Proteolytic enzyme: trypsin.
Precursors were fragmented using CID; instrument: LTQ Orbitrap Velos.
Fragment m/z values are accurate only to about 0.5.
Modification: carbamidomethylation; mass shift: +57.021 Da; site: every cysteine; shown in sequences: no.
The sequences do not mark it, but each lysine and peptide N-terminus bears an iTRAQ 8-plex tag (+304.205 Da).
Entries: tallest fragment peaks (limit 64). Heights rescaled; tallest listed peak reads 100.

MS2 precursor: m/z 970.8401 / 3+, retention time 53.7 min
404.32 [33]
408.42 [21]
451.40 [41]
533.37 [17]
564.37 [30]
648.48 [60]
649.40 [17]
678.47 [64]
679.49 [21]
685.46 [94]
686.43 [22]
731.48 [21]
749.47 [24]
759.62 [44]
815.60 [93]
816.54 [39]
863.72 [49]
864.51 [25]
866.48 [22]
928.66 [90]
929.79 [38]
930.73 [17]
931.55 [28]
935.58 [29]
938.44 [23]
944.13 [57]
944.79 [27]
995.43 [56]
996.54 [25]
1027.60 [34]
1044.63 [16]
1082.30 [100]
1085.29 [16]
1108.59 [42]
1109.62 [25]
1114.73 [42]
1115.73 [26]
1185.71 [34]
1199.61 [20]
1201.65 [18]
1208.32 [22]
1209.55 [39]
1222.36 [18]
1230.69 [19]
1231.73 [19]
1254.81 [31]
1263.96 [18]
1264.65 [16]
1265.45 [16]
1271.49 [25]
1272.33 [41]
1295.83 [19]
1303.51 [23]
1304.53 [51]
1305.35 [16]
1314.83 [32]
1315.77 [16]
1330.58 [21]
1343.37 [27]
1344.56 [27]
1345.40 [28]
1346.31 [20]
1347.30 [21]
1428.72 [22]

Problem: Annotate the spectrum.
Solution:
- y1, 451.40
- y2, 564.37
- y3, 678.47
- y4, 815.60
- y4++, 408.42
- y5, 928.66
- y6, 1027.60
- y7, 1114.73
- y8, 1185.71
- y9, 1314.83
- y10, 1428.72
- b1, 404.32
- b2, 533.37
- b3, 648.48
- b5, 866.48
- b6, 995.43
- b7, 1108.59
- b8, 1209.55
- b12++, 863.72
- b19++, 1230.69
- b3 isotope, 649.40
- y3 isotope, 679.49
- y4 isotope, 816.54
- y5 isotope, 929.79
- b6 isotope, 996.54
- b7 isotope, 1109.62
- y7 isotope, 1115.73
- y9 isotope, 1315.77

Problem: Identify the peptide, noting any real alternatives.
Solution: {"VEDM[+15.9949]AELTCLNEASVLHNLK": "near certain"}

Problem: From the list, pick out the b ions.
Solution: b1, b2, b3, b5, b6, b7, b8, b12 and b19.

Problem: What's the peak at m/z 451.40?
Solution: The ion y1 gives the peak at m/z 451.40; it corresponds to the last residue (K), charge 1+.

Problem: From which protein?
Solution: Myosin-10 (Myh10, Q9JLT0, Rattus norvegicus), residues 87 to 106; number of other genes with the same peptide: 1.

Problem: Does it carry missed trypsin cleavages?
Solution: The peptide contains none.